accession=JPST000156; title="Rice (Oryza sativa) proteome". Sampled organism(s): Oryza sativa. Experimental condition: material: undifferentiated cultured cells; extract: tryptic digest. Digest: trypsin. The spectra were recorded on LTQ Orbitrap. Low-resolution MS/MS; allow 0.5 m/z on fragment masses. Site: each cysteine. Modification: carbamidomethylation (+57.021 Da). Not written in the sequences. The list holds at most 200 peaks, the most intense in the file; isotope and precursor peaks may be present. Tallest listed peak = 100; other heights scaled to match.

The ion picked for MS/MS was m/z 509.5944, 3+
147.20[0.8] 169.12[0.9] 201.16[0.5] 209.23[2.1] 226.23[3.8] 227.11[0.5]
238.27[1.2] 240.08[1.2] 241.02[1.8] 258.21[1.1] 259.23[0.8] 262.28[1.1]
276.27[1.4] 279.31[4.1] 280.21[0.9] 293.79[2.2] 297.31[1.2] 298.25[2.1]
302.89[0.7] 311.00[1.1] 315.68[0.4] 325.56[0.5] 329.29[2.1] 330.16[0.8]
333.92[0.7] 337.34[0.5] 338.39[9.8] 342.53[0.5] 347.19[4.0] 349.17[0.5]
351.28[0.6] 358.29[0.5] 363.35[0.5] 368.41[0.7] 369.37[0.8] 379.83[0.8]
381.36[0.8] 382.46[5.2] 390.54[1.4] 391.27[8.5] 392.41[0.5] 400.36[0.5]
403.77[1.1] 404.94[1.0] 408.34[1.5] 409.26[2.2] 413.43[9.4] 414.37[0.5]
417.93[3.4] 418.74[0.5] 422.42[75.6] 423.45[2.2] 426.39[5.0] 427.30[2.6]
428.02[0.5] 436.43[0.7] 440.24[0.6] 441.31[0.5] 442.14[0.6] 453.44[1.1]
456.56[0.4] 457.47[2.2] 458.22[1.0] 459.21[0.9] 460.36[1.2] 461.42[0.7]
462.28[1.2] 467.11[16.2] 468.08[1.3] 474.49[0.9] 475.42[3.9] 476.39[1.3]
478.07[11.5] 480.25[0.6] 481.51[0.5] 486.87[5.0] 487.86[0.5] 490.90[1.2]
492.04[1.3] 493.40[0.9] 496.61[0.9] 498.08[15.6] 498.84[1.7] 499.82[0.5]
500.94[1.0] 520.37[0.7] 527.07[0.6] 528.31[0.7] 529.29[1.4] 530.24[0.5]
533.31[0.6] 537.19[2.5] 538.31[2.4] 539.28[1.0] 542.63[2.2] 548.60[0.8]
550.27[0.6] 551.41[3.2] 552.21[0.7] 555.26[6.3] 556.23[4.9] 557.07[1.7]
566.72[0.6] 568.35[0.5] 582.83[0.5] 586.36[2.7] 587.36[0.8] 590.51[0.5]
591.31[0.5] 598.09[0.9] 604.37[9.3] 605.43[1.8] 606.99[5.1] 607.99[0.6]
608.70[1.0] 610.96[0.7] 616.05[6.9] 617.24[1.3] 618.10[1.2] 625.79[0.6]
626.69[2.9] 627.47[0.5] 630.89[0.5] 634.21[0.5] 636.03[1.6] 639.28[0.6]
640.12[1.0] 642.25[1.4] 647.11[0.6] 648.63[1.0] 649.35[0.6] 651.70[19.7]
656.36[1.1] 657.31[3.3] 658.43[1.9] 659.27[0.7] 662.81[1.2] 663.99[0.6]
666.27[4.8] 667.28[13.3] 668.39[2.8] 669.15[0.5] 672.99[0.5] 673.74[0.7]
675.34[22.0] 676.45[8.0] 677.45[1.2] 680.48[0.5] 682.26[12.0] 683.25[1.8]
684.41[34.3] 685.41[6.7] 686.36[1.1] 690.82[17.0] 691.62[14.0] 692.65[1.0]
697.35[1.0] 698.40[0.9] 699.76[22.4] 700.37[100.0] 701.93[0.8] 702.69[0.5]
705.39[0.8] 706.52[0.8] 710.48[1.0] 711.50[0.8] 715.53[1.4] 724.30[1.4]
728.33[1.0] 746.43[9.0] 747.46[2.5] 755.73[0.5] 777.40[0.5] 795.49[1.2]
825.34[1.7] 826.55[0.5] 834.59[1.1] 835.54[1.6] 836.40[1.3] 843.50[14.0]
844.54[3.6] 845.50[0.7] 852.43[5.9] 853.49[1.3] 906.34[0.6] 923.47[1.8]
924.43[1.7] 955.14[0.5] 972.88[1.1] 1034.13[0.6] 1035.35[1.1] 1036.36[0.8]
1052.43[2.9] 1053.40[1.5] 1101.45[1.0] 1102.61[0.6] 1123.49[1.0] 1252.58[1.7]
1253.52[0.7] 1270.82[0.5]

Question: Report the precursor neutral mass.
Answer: From (m/z − 1.00728) × 3 we get 1525.761 Da.

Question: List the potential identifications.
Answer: {"KPAEEEPAAEKAEK": "99%"}

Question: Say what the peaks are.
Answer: 209.23 [b2-17] | 226.23 [b2] | 338.39 [y6(2+)] | 347.19 [y3] | 391.27 [b7(2+)] | 409.26 [b4-17] | 413.43 [y8-18(2+)] | 422.42 [y8(2+)] | 426.39 [b4] | 467.11 [y13(3+)] | 475.42 [y4] | 476.39 [y4 iso1] | 486.87 [y9(2+)] | 551.41 [y10(2+)] | 555.26 [b5] | 586.36 [y5-18] | 587.36 [y5-18 iso1] | 604.37 [y5] | 605.43 [y5 iso1] | 606.99 [y11-18(2+)] | 616.05 [y11(2+)] | 651.70 [y12(2+)] | 657.31 [y6-18] | 666.27 [b6-18] | 667.28 [b6-17] | 668.39 [b6-17 iso1] | 675.34 [y6] | 676.45 [y6 iso1] | 682.26 [b13-18(2+) or b13-17(2+)] | 684.41 [b6] | 685.41 [b6 iso1] | 690.82 [b13(2+) or y13-18(2+)] | 699.76 [y13(2+)] | 746.43 [y7] | 747.46 [y7 iso1] | 843.50 [y8] | 844.54 [y8 iso1] | 852.43 [b8] | 853.49 [b8 iso1] | 1052.43 [b10] | 1053.40 [b10 iso1]

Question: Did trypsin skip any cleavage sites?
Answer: No cut occurred after K11, so the count is 1.

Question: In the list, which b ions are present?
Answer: b2, b4, b5, b6, b7, b8 and b10.

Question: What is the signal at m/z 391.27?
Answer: m/z 391.27 is labelled b7(2+), which refers to the first 7 residues (KPAEEEP), charge 2+.